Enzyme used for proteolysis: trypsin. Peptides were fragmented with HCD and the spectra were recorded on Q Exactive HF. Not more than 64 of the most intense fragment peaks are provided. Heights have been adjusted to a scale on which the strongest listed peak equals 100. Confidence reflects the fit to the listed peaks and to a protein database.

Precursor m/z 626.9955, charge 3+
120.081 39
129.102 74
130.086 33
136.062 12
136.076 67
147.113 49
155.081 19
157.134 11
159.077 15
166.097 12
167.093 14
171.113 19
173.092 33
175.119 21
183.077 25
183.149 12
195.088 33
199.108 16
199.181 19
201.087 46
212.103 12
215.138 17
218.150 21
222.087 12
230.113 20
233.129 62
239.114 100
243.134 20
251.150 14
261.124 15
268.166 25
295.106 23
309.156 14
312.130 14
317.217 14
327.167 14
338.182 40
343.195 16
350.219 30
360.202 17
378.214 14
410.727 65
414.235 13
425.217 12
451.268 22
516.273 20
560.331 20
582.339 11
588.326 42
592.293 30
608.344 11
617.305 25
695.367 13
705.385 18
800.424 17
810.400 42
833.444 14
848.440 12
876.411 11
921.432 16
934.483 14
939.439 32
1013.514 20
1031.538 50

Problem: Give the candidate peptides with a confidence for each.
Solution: THVLHPYPTQITQSEK
Conf.: 99%

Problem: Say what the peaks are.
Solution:
147.113  y1 +K
592.293  y5
705.385  y6 +I
833.444  y7 +Q
934.483  y8 +T
1031.538  y9 +P
516.273  y9(2+)
239.114  b2 +TH
338.182  b3 +V
451.268  b4 +L
588.326  b5 +H
343.195  b6(2+) +P
848.440  b7 +Y
129.102  y1-H2O
130.086  y1-NH3
173.092  y3-H2O(2+)
560.331  a5
309.156  internal PTQ-H2O
327.167  internal PTQ
350.219  internal HVL
136.076  imm Y

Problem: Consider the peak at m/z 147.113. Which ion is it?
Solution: The ion y1 gives the peak at m/z 147.113; it corresponds to the last residue (K), charge 1+.

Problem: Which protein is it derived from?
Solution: Dolichyl-diphosphooligosaccharide--protein glycosyltransferase subunit 1 (Rpn1, Q91YQ5), residues 137 to 152.

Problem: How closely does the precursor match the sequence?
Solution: The computed m/z is 626.9951; the error is therefore +0.6 ppm.

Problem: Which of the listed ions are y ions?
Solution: y1, y5, y6, y7, y8 and y9.